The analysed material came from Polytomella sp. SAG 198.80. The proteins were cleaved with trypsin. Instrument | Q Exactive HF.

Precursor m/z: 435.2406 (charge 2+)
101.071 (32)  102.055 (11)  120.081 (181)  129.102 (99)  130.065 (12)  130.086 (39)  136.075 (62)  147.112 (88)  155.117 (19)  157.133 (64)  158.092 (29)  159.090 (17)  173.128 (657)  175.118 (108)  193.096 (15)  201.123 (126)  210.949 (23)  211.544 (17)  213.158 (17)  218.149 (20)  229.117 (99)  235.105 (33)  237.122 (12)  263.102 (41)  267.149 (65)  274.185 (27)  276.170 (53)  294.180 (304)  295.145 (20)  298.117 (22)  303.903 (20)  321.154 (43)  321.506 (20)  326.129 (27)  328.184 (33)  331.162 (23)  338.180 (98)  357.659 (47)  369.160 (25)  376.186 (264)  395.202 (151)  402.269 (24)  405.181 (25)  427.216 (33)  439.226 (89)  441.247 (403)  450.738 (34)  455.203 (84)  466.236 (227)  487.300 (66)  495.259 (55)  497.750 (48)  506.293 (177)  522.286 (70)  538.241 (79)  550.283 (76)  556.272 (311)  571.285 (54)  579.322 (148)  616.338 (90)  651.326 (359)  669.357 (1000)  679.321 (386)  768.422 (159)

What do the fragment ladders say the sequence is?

Neutral precursor mass: 868.467 Da, from m/z 435.2406 at charge 2+.

The y-ion series, read from the C-terminus, with a start of 19.018 (water plus a proton):
y1 147.112: +128.094 = K
y2 294.180: +147.068 = F
y3 441.247: +147.067 = F
y4 556.272: +115.025 = D
y5 669.357: +113.085 = L/I
y6 768.422: +99.065 = V
Taking the last y ion from MH+ leaves 101.05 = T

The spectrum matches TVLDFFK, whose calculated mass is 868.469 Da. The steps do not tell L from I, so the letters chosen there are not shown by the ladders.

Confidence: 99%
Peak labels:
Imm-F	120.081
y1-H2O	129.102
y1-NH3	130.086
y1	147.112
a2	173.128
b2	201.123
int(VL)	213.158
int(LD)	229.117
int(DF-CO)	235.105
int(DF)	263.102
int(FF-CO)	267.149
y2-H2O	276.170
y2	294.180
int(FF)	295.145
int(VLD)	328.184
int(LDF)	376.186
y3	441.247
y4	556.272
y5	669.357
y6	768.422